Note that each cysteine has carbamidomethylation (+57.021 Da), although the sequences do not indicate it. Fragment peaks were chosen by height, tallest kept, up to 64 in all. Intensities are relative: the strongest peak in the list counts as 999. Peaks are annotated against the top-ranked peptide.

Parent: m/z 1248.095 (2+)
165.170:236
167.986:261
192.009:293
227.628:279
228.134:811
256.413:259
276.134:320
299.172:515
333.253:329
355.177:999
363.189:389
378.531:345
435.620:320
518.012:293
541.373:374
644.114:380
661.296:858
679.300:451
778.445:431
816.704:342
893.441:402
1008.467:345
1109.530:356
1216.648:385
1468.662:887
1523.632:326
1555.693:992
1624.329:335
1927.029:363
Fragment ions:
363.189  y3 +SEK
679.300  y5 +W[+15.9949]N
893.441  y7 +TL
1008.467  y8 +D
1468.662  y12
1555.693  y13 +S
228.134  b2 +VQ
299.172  b3 +A
661.296  y5-H2O
355.177  int(PAW)
Top candidate: VQASSPAWISPAEYDTLW[+15.9949]NSEK
ID confidence: 40%

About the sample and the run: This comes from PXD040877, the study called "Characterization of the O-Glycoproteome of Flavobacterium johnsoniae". The biological source of the sample is Flavobacterium johnsoniae UW101. Sample details: strain: UW101; extract: SDS-PAGE gel bands, trypsin digest. The sample was digested using trypsin. MS/MS acquired on Orbitrap Fusion Lumos.